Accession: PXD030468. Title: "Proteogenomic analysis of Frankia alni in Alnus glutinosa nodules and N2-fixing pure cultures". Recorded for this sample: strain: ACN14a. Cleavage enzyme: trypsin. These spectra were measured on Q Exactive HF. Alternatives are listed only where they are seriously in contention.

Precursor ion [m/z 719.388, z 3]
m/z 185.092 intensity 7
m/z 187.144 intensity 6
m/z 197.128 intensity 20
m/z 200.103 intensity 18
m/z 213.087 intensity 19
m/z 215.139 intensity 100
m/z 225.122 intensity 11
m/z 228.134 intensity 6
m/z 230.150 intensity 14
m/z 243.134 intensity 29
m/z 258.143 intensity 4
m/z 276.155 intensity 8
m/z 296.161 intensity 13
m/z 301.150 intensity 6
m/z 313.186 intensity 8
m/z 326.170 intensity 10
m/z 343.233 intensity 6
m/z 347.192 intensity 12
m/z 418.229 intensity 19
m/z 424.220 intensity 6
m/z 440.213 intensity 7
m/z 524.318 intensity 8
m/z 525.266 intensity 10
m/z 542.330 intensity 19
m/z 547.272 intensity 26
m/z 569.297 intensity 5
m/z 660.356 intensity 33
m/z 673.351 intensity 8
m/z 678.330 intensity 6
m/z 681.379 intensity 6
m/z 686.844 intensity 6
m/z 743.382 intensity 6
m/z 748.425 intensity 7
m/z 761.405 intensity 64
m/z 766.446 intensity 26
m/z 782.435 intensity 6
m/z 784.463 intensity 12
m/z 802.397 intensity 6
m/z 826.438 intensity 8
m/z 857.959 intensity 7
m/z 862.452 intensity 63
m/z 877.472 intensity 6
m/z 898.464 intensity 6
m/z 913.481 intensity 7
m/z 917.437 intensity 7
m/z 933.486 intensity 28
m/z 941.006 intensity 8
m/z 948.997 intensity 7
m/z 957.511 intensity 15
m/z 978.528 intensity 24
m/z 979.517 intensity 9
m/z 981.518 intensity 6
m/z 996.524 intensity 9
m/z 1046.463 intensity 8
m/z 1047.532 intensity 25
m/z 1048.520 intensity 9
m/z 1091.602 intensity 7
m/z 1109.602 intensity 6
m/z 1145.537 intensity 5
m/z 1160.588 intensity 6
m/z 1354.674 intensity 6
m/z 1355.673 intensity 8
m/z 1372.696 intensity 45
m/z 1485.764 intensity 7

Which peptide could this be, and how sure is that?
{"EIAQTKLPDLNATTIEAAEK": 0.99}

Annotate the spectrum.
215.139 is a(2), 761.405 is y(7), 862.452 is y(8), 1372.696 is y(13), 660.356 is y(6), 243.134 is b(2), 933.486 is y(9), 766.446 is b(7)-H2O, 547.272 is y(5), 1047.532 is y(10), 978.528 is b(9)-H2O, 418.229 is y(4), 213.087 is int(PD), 200.103 is int(AQ), 957.511 is y(18)(2+), 230.150 is int(TK), 296.161 is b(3)-H2O, 347.192 is y(3), 784.463 is b(7), 225.122 is b(2)-H2O, 326.170 is int(LPD), 525.266 is b(5)-H2O, 979.517 is b(9)-NH3, 996.524 is b(9), 941.006 is b(18)(2+), 1355.673 is y(13)-NH3, 313.186 is int(IAQ), 276.155 is y(2), 857.959 is y(16)(2+), 1485.764 is y(14), 185.092 is int(PD-CO), 440.213 is int(PDLN), 913.481 is y(17)-NH3(2+), 948.997 is y(18)-NH3(2+), 1091.602 is b(10)-H2O, 228.134 is int(LN), 686.844 is y(13)(2+), 424.220 is b(4)-H2O, 678.330 is y(13)-NH3(2+), 1354.674 is y(13)-H2O, 343.233 is int(TKL), 301.150 is int(AQT), 258.143 is y(2)-H2O

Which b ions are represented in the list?
b2, b7, b9 and b18.

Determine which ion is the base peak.
That peak, m/z 215.139, is a(2): the first 2 residues (EI), charge 1+, minus CO.

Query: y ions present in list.
y2, y3, y4, y5, y6, y7, y8, y9, y10, y13, y14, y16 and y18.

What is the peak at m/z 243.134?
What appears at m/z 243.134 is b(2), namely the first 2 residues (EI), charge 1+.